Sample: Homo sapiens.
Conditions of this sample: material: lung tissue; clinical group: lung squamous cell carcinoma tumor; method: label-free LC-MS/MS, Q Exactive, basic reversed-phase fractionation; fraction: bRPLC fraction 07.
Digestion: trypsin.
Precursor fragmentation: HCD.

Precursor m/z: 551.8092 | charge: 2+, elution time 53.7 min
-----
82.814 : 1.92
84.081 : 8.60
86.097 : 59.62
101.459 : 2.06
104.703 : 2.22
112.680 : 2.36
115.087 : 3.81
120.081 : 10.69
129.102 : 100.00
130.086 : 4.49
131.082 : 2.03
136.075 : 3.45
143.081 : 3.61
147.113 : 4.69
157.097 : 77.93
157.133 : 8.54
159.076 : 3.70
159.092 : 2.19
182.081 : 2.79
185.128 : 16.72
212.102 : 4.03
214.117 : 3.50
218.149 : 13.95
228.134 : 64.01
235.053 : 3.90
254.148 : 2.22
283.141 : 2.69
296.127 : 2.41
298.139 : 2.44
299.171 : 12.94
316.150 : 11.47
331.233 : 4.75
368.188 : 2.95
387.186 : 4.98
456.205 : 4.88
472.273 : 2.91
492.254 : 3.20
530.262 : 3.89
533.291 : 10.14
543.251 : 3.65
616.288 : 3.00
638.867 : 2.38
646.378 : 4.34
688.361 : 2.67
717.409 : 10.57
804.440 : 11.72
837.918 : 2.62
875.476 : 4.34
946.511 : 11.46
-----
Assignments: y1 +K 147.11 | y2 +A 218.15 | y3 +I 331.23 | y5 +SD 533.29 | y6 +L 646.38 | y7 +A 717.41 | y8 +S 804.44 | y9 +A 875.48 | y10 +A 946.51 | b1 +(carb)-I 157.10 | b2 +A 228.13 | b3 +A 299.17 | y1-NH3 130.09 | b4-H2O 368.19 | a1 129.10 | int. AA-CO 115.09 | int. AS-CO 131.08 | int. AA 143.08 | int. AL-CO 157.13 | int. AS 159.08 | int. AL 185.13 | int. LSD-H2O 298.14 | int. LSD 316.15 | int. ALSD 387.19 | imm K-NH3 84.08 | imm L/I 86.10
Best match: (carb)-IAASALSDIAK
Reliability: very high, 99%
Competing matches: none in contention
Mods: carbamylation on the N-terminus
Elemental formula: C47H83N13O17
Theoretical neutral mass: 1101.6030 Da
Mass error: +0.8 ppm
Share of listed intensity explained: 86%
Backbone bonds with an ion: 9 of 10
From protein: Sperm-associated antigen 6 (SPAG6, O75602)